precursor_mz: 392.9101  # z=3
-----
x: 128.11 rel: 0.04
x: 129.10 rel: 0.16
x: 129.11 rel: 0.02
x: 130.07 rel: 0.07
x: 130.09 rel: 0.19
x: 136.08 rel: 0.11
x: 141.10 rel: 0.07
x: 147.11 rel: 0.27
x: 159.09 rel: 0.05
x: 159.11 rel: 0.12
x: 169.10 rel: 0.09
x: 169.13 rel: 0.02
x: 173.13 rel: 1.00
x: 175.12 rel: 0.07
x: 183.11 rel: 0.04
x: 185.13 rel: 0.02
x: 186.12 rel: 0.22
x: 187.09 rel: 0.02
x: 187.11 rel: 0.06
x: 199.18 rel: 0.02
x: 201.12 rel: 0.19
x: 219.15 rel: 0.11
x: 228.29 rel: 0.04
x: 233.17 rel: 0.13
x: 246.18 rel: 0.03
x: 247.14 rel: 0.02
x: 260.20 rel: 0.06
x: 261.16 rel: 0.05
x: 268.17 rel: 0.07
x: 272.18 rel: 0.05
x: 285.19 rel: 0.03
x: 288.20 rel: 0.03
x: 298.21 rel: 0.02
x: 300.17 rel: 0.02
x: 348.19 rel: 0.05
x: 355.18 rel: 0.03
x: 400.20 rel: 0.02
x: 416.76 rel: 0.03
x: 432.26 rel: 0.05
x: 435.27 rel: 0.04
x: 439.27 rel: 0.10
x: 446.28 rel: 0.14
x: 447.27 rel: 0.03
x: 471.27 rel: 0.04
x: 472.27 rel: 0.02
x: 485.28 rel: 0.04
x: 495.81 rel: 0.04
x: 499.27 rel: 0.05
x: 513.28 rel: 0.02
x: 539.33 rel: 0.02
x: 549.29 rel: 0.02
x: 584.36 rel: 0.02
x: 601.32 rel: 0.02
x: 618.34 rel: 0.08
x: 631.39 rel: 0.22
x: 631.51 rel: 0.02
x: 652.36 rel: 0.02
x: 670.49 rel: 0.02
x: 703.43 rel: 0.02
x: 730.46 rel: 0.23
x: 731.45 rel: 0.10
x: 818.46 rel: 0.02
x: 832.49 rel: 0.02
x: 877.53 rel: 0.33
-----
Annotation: y1 at 147.11, y2 at 260.20, y3 at 446.28, y4 at 631.39, y5 at 730.46, y6 at 877.53, y6++ at 439.27, y7++ at 495.81, y8++ at 539.33, b2 at 187.11, b6 at 731.45, y1-H2O at 129.10, y1-NH3 at 130.09, b2-H2O at 169.10, a2 at 159.11, int SLF at 348.19, int FVK[+57.0215] at 432.26, int VK[+57.0215]W at 471.27, int K[+57.0215]WI at 485.28, int VK[+57.0215]WI at 584.36, int FVK[+57.0215]W at 618.34, W immonium at 159.09
Best match: VSLFVK[+57.0215]WIK
Probability correct: 90%
Modified residues: carbamidomethylation on K6; Calculated monoisotopic mass: 1175.7067 Da; Precursor mass error: +1.5 ppm; Cleavages seen: 8 of 8; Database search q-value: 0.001; Precursor neutral mass: 1175.708 Da; Order not shown by the fragments: none

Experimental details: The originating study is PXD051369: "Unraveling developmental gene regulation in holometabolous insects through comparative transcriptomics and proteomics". The sample originates from Bombyx mori. Recorded for this sample: material: whole animal; time: egg, freshly laid (white); stage: egg. For digestion, trypsin was used. Setup: Orbitrap Exploris 480, HCD.